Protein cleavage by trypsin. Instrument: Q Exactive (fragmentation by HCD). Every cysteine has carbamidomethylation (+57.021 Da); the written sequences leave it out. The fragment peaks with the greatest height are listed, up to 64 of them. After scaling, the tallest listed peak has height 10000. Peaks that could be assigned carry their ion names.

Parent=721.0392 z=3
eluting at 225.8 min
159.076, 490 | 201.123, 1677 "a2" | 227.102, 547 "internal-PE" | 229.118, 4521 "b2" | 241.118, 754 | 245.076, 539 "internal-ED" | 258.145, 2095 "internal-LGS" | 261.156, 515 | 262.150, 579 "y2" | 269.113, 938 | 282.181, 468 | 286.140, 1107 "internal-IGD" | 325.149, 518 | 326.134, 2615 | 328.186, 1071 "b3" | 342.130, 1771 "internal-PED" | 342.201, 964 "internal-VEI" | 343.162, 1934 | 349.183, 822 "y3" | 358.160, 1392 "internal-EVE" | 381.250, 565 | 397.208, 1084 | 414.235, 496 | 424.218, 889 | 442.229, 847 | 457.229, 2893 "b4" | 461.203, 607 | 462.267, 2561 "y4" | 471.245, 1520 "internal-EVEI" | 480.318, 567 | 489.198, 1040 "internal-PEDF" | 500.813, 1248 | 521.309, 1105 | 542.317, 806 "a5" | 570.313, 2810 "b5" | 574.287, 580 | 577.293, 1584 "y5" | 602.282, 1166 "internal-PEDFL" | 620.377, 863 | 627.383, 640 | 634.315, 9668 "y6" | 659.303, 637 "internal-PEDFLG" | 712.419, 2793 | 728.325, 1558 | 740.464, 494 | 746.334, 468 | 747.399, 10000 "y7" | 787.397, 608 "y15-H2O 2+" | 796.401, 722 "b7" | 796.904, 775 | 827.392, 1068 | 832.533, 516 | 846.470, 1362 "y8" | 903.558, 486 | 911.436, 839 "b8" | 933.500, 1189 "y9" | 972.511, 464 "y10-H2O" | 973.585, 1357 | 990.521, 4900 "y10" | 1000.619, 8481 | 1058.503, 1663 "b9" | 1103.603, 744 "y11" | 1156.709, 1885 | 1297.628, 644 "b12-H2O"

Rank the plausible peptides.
{"VEVEIPEDFLGSVIGDLSSR": "99%"}

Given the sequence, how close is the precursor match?
The m/z should be 721.0390 in theory, so the error is +0.3 ppm.

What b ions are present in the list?
b2, b3, b4, b5, b7, b8 and b9.

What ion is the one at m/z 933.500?
The peak at m/z 933.500 is the ion y9, which here means the last 9 residues (SVIGDLSSR), charge 1+.